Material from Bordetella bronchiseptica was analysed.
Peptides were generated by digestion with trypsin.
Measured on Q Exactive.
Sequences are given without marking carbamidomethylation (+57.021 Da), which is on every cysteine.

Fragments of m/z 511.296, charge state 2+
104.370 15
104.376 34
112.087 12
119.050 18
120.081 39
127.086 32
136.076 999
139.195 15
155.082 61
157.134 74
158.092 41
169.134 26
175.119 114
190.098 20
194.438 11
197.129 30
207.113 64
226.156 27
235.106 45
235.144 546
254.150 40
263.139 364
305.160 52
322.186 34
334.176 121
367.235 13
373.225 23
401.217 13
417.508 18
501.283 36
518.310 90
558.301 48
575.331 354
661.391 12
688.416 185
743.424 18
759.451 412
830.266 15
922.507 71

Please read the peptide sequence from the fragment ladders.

Precursor m/z = 511.296, charge = 2+, neutral mass = 1020.577 Da.

y-ion ladder, read starting at the C-terminus, from H2O plus a proton (19.018):
y1 175.119: +156.101 = R
y2 322.186: +147.067 = F
y4 518.310: +196.124 = a gap, perhaps P + V
y5 575.331: +57.021 = G
y6 688.416: +113.085 = L/I
y7 759.451: +71.035 = A
y8 922.507: +163.056 = Y
The gap from the last y ion to the whole peptide (MH+) is 99.08, which corresponds to V

From the N-terminus, the b series, with one proton (1.007) as its origin:
b2 263.139: +262.132 = a gap, perhaps V + Y
b3 334.176: +71.037 = A

Reading, N- to C-terminus: VYALG[gap 196.124]FR (unresolved stretches are given as masses). Read L as L or I.

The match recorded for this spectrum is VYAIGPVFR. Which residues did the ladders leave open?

Gap 196.124 -> PV (196.121)
The whole peptide comes to 1020.576 Da, against 1020.577 measured.

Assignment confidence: 99%
Marked peaks: immonium R-NH3 (112.087) | immonium F (120.081) | internal GP-CO (127.086) | immonium Y (136.076) | internal GP (155.082) | y1-NH3 (158.092) | internal PV-CO (169.134) | y1 (175.119) | internal PV (197.129) | internal YA-CO (207.113) | internal YA (235.106) | a2 (235.144) | internal GPV (254.150) | b2 (263.139) | y2-NH3 (305.160) | y2 (322.186) | b3 (334.176) | internal IGPV (367.235) | internal GPVF (401.217) | y4-NH3 (501.283) | y4 (518.310) | y5-NH3 (558.301) | y5 (575.331) | y6 (688.416) | y7 (759.451) | y8 (922.507)